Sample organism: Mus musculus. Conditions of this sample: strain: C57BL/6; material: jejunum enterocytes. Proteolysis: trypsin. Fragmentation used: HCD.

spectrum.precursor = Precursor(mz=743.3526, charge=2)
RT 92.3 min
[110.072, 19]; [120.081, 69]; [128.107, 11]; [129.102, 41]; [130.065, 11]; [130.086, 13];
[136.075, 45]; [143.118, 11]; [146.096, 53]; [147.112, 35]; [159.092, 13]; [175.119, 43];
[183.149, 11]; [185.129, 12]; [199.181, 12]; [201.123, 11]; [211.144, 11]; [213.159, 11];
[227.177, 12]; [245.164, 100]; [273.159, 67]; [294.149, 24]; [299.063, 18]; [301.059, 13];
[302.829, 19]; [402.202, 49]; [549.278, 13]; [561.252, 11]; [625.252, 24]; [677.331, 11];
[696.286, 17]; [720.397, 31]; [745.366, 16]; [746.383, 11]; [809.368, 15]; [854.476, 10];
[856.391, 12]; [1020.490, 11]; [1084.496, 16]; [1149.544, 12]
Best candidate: [+26.0157]-VFEFQLASEDM[+15.9949]K, 90%
Calculated monoisotopic mass: 1484.6857 Da; Precursor error: +3.3 ppm; Bonds covered: 8 of 11; Protein: 3-alpha-hydroxysteroid dehydrogenase type 1 (Akr1c14, Q91WT7); Precursor neutral mass: 1484.691 Da
Annotation: {"imm. F": 120.081, "y1-H2O": 129.102, "y1-NH3": 130.086, "y1": 147.112, "internal-LA": 185.129, "a2": 245.164, "b2": 273.159, "y2": 294.149, "b3": 402.202, "b4": 549.278, "y5-CH4SO": 561.252, "y5": 625.252, "b5": 677.331, "y6": 696.286, "y7": 809.368, "y9": 1084.496, "y10-CH4SO": 1149.544}